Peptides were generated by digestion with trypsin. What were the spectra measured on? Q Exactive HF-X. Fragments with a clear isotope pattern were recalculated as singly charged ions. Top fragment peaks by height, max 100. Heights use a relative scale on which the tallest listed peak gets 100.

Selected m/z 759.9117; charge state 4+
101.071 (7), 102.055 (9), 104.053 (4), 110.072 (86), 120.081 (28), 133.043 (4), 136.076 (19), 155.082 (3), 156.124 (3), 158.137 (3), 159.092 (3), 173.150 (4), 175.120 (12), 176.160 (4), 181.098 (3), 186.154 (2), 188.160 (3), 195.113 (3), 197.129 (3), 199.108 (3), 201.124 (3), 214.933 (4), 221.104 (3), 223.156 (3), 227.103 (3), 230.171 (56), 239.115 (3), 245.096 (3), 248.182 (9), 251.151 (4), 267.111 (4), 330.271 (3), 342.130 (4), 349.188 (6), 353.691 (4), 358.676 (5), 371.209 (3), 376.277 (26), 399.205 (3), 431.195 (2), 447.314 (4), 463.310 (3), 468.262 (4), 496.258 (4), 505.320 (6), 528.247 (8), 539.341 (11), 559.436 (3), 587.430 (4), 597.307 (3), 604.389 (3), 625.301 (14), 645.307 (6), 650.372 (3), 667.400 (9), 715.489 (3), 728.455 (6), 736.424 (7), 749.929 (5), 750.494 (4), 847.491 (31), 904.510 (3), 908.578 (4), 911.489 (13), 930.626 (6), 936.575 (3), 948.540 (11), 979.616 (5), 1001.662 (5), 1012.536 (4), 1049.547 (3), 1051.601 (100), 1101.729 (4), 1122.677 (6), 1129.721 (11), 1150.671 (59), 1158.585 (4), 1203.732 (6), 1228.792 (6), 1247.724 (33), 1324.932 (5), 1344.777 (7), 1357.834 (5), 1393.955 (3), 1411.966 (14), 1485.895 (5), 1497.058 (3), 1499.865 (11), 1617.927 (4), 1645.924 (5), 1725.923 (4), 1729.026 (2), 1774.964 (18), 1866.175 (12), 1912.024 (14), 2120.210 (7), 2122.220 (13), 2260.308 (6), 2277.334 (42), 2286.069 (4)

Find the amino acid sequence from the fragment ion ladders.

The precursor ion (m/z 759.9117, charge 4+) has a neutral mass of 3035.618 Da.

y series, read from the C-terminus, beginning at water plus a proton (19.018):
y1 376.277: +357.259 = K(+229.16)
y2 539.341: +163.064 = Y
y3 667.400: +128.059 = Q
y5 911.489: +244.089 = a gap that may be D + E, or M(+15.99) + P (this step gives no order)
y6 1012.536: +101.047 = T
How far from the last y ion to MH+? 2024.09 = a gap that this step does not resolve

b ions, from the N-terminus, starting at a proton (1.007):
b1 587.430: +586.423 = K(+229.16) with the terminal +229.16
b2 750.494: +163.064 = Y
b3 936.575: +186.081 = W
b4 1051.601: +115.026 = D
b5 1150.671: +99.070 = V
b6 1247.724: +97.053 = P
b7 1344.777: +97.053 = P
b? 1645.924: +301.147 = a gap that this step does not resolve
b? 1774.964: +129.040 = E
b? 1912.024: +137.060 = H

Joining the ladders at b 1912.024 and y 1012.536: 113.07 = L/I

These steps get as far as (tmt)-K(tmt)YWDVPP[301.147]EHLT[244.089]QYK(tmt), leaving the gaps open. L stands for leucine or isoleucine, which have the same mass.

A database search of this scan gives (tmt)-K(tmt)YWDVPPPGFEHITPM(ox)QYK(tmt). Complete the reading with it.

301.147: PGF, 301.143 by calculation
244.089: PM(ox), 244.088 by calculation
Peptide mass: 3035.619 Da (calculated).

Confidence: firm
Matched peaks: 101.071 Imm-Q | 102.055 Imm-E | 104.053 Imm-M | 110.072 Imm-H | 120.081 Imm-F | 136.076 Imm-Y | 155.082 internal-PG | 159.092 Imm-W | 181.098 internal-TP-H2O | 195.113 internal-PP | 197.129 internal-VP | 199.108 internal-TP | 223.156 internal-HI-CO | 230.171 cleaved tag | 239.115 internal-EH-CO | 245.096 internal-PM(ox) | 251.151 internal-HI | 267.111 internal-EH | 349.188 internal-PPPG | 376.277 y1 | 399.205 y4-NH3^2 | 431.195 internal-PGFE | 496.258 internal-PPPGF | 528.247 internal-PPGFE | 539.341 y2 | 559.436 a1 | 587.430 b1 | 597.307 y13^3 | 625.301 internal-PPPGFE | 650.372 y3-NH3 | 667.400 y3 | 749.929 b9^2 | 750.494 b2 | 847.491 y5-CH4SO | 908.578 a3 | 911.489 y5 | 936.575 b3 | 948.540 y6-CH4SO | 1012.536 y6 | 1051.601 b4 | 1122.677 a5 | 1150.671 b5 | 1247.724 b6 | 1344.777 b7 | 1617.927 a10 | 1645.924 b10 | 1725.923 y13-CH4SO | 1774.964 b11 | 1912.024 b12